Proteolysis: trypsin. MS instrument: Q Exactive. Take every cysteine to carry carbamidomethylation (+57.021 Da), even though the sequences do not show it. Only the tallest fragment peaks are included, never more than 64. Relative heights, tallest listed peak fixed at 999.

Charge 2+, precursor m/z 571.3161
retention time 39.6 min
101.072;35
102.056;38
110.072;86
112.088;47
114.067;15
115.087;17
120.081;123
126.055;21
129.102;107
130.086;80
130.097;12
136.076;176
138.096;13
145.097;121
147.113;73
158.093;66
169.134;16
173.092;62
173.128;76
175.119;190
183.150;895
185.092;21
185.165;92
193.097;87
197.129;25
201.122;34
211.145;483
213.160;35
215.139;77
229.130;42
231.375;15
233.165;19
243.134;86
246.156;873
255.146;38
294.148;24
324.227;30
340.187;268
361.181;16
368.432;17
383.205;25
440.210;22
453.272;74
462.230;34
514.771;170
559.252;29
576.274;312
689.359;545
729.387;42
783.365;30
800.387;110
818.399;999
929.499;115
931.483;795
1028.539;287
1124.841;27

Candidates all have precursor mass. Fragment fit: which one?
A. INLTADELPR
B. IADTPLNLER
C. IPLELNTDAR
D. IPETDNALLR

Answer: C
How many b and y ions does each candidate match? 3 for A, 3 for B, 13 for C and 6 for D.

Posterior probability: 99%
Ion assignments: 102.056 [immonium E]; 112.088 [immonium R-NH3]; 158.093 [y1-NH3]; 175.119 [y1]; 183.150 [a2]; 211.145 [b2]; 215.139 [int. LE-CO]; 229.130 [y2-NH3]; 243.134 [int. LE]; 246.156 [y2]; 324.227 [b3]; 340.187 [int. PLE]; 361.181 [y3]; 453.272 [b4]; 462.230 [y4]; 514.771 [y9++]; 559.252 [y5-NH3]; 576.274 [y5]; 689.359 [y6]; 800.387 [y7-H2O]; 818.399 [y7]; 931.483 [y8]; 1028.539 [y9]